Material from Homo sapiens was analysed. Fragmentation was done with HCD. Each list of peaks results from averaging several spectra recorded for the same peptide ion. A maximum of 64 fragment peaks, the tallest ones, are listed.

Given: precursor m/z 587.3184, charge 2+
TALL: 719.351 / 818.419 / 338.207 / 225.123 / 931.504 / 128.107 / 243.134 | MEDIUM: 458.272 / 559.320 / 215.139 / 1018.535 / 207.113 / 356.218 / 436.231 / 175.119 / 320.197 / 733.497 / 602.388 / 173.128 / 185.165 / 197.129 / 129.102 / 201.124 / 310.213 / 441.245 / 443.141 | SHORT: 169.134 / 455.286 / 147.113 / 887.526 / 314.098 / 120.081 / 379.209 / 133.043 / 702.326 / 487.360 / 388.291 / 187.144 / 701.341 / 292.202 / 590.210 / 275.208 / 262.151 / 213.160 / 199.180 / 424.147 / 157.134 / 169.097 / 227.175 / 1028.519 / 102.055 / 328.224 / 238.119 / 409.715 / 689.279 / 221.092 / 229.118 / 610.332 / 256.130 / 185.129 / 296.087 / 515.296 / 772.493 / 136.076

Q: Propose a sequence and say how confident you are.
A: [Acetyl]-LSLVC[Carbamidomethyl]TPVSR
Probability: 0.99

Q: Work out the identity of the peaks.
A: 128.11 -> a1, 133.04 -> imm(C(cam)), 169.13 -> int(PV-CO), 173.13 -> int(SL-CO), 175.12 -> y1, 185.17 -> int(LV-CO), 197.13 -> int(PV), 201.12 -> int(SL), 213.16 -> int(LV), 215.14 -> a2, 225.12 -> b2-H2O, 243.13 -> b2, 262.15 -> y2, 328.22 -> a3, 338.21 -> b3-H2O, 356.22 -> b3, 409.72 -> y7++, 441.25 -> y4-NH3, 455.29 -> b4, 458.27 -> y4, 559.32 -> y5, 701.34 -> y6-H2O, 702.33 -> y6-NH3, 719.35 -> y6, 818.42 -> y7, 931.50 -> y8, 1018.54 -> y9

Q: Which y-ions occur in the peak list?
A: y1, y2, y4, y5, y6, y7, y8 and y9.

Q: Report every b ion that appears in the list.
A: b2, b3 and b4.

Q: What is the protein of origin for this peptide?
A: Keratin-associated protein 10-12 (KRTAP10-12, P60413), residues 48 to 57 (not unique: other genes encoding it, 2).

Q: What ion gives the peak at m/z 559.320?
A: Peak at m/z 559.320, assigned y5: the last 5 residues (TPVSR), charge 1+.